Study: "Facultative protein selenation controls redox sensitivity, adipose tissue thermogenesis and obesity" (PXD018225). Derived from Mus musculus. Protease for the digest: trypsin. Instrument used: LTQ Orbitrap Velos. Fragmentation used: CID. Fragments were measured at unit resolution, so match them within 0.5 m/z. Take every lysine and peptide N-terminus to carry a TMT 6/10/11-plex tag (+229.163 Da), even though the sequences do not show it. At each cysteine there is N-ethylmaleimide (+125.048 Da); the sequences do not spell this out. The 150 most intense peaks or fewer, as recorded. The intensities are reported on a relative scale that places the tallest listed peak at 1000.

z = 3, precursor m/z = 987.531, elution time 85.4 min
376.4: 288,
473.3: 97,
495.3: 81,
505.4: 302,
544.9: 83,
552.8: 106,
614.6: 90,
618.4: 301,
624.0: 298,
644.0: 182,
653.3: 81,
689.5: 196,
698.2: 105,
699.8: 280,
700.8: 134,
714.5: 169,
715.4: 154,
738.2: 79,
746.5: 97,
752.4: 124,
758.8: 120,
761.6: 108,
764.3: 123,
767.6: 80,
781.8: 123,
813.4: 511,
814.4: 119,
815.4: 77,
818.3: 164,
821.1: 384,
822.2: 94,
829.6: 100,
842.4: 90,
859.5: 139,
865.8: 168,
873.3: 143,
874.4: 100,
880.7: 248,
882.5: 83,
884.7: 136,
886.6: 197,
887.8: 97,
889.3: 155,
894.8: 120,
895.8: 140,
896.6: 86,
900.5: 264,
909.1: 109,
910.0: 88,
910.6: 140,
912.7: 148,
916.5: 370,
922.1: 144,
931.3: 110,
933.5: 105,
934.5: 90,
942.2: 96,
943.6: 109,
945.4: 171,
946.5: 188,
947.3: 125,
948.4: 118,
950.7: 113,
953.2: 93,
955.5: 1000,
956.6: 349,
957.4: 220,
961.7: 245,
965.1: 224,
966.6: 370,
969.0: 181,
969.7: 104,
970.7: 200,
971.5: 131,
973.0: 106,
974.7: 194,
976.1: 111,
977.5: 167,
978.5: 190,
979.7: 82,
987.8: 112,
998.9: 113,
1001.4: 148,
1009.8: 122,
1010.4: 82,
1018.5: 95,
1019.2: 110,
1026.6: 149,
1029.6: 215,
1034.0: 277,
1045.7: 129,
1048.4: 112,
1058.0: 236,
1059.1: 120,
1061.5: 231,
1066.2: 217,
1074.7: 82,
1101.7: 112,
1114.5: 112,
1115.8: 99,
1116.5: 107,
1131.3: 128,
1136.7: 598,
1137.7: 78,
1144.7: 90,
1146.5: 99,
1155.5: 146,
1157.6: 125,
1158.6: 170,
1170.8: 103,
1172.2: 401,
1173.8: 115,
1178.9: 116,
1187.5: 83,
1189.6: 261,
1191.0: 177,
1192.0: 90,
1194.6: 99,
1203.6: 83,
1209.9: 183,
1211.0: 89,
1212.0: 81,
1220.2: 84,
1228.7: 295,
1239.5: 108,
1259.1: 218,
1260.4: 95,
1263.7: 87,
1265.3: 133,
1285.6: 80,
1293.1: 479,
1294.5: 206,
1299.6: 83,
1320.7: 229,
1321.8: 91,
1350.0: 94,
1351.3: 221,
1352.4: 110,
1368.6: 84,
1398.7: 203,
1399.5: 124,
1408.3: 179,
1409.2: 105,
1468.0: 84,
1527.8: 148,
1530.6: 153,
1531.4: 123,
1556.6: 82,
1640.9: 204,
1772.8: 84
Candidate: TAAQIVSEQQLELMQDQEALEK (99%)
Modified residues: only the fixed ones
Formula: C121[13C]8H216N30[15N]2O44S
Theoretical neutral mass: 2959.5578 Da
Share of listed intensity explained: 31%
From protein: Glutamyl-tRNA(Gln) amidotransferase subunit B, mitochondrial (Gatb, Q99JT1)
Location: 482-503
Assignments:
- y1, 376.4
- y2, 505.4
- y3, 618.4
- y4, 689.5
- y6, 946.5
- y7, 1061.5
- y8, 1189.6
- y9, 1320.7
- y11 2+, 781.8
- y14 2+, 966.6
- y16 2+, 1074.7
- b3, 473.3
- b5, 714.5
- b6, 813.4
- b7, 900.5
- b8, 1029.6
- b9, 1157.6
- b11, 1398.7
- b12, 1527.8
- b13, 1640.9
- b13 2+, 821.1
- b14 2+, 886.6
- b15 2+, 950.7
- b18 2+, 1136.7
- b19 2+, 1172.2
- b20 2+, 1228.7
- b21 2+, 1293.1
- b7-H2O, 882.5
- b6 13C, 814.4
- y6 13C, 947.3
- y9 13C, 1321.8